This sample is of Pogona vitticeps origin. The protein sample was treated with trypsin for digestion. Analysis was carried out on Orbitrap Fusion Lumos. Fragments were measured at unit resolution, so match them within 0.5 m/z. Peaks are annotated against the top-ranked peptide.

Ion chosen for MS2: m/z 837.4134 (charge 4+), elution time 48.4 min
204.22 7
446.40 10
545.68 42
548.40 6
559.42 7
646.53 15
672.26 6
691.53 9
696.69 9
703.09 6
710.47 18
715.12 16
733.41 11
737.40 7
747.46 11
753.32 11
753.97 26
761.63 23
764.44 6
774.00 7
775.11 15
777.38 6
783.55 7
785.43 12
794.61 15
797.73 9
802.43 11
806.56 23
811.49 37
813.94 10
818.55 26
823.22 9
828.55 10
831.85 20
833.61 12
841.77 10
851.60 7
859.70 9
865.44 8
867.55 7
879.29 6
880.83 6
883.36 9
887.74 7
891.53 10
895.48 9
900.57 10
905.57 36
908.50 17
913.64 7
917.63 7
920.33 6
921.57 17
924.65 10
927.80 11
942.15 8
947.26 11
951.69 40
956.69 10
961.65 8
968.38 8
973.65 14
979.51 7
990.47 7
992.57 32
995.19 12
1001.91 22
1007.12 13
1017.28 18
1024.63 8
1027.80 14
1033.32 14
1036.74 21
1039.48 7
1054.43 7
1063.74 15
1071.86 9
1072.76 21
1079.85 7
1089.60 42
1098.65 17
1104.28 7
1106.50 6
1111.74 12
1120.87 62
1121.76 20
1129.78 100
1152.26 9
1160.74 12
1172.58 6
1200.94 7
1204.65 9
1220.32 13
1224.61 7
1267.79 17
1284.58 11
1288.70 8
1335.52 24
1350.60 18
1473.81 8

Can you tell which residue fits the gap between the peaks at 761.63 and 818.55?
That is a gap of 56.92, so it matches glycine (G) (residue mass 57.02).

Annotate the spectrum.
446.40,y4
545.68,y11²⁺
559.42,y5
646.53,y6
710.47,b6
737.40,b13²⁺
761.63,y7
774.00,y16-H2O²⁺
818.55,y8
833.61,y17²⁺
891.53,b8-NH3
905.57,y9
908.50,b8
951.69,y28³⁺
992.57,y10
1027.80,b19-H2O²⁺
1036.74,b19²⁺
1089.60,y11
1120.87,b21-H2O²⁺
1129.78,b21²⁺
1204.65,y12
1220.32,y24²⁺
1473.81,b13

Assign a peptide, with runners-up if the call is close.
QRPLSQPTPFALHHATSSDADPSSGDSISLAR
How sure: confident
Competing matches: none close

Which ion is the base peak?
That's b21²⁺ at m/z 1129.78, in other words the first 21 residues (QRPLSQPTPFALHHATSSDAD), charge 2+.